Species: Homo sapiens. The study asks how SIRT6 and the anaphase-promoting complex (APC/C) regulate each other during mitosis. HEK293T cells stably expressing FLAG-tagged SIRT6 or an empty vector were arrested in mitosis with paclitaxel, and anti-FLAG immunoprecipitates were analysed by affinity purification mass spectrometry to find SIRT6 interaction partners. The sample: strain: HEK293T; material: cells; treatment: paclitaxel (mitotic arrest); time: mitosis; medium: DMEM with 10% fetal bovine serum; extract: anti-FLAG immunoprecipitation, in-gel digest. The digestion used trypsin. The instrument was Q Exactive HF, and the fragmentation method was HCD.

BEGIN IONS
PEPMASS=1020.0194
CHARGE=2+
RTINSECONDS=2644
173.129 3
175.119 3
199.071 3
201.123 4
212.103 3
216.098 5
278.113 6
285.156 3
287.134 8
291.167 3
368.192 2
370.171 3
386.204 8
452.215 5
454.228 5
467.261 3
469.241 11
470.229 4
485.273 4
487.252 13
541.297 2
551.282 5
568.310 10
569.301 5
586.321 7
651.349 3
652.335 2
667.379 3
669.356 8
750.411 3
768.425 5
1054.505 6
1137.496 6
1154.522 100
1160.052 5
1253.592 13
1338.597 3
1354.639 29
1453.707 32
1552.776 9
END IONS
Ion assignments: y9 at 1154.522 | y12 at 1453.707 | y11 at 1354.639 | y10 at 1253.592 | b5 at 487.252 | b5-H2O at 469.241 | b6-H2O at 568.310 | y13 at 1552.776 | int(TNA) at 287.134 | int(VTNA) at 386.204 | b6 at 586.321 | y9-NH3 at 1137.496 | b8-H2O at 768.425 | int(TN) at 216.098 | b2 at 201.123 | b5-NH3 at 470.229 | a2 at 173.129 | int(NAV) at 285.156 | y1 at 175.119 | b7-H2O at 667.379
Peptide: TVTNAVVTVPAYFND[+57.0215]SQR, 35%; something else, 65%
Measured neutral mass: 2038.024 Da